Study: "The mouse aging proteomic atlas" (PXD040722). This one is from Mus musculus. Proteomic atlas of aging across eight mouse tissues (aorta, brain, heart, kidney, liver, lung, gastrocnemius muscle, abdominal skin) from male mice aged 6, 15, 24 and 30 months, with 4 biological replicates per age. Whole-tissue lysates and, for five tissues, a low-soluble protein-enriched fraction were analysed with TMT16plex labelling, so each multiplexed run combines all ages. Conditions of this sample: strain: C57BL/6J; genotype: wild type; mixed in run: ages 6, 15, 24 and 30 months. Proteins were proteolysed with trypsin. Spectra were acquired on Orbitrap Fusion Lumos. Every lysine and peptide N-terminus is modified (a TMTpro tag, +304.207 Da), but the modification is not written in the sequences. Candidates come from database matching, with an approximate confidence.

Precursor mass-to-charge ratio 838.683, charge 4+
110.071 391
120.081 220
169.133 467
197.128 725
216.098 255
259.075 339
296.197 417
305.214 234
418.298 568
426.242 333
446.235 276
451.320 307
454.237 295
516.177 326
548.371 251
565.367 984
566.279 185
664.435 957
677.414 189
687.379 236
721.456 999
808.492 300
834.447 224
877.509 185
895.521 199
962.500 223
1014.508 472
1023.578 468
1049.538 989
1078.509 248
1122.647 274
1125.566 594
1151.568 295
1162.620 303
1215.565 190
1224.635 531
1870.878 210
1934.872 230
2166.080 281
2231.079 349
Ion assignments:
* 1078.509 = y9
* 1215.565 = y10 +H
* 1934.872 = y16
* 418.298 = b1 +I
* 565.367 = b2 +F
* 664.435 = b3 +V
* 721.456 = b4 +G
* 808.492 = b5 +S
* 895.521 = b6 +S
* 1023.578 = b7 +Q
* 1122.647 = b8 +V
* 566.279 = y5-CH4SO
* 1014.508 = y9-CH4SO
* 1151.568 = y10-CH4SO
* 1870.878 = y16-CH4SO
* 2166.080 = y19-CH4SO
* 877.509 = b6-H2O
* 169.133 = int. VP-CO
* 197.128 = int. VP
* 216.098 = int. SQ
* 296.197 = int. VPV
* 110.071 = H immonium
* 120.081 = F immonium
* 305.214 = tag ion
Ranking:
* IFVGSSQVPVVFENTDLHSYVVM(+15.99)NHGR (90%)
Modified residues: oxidation on M23 | Monoisotopic mass: 3350.7042 Da | Share of listed intensity explained: 63% | Backbone bonds with an ion: 11 of 26 | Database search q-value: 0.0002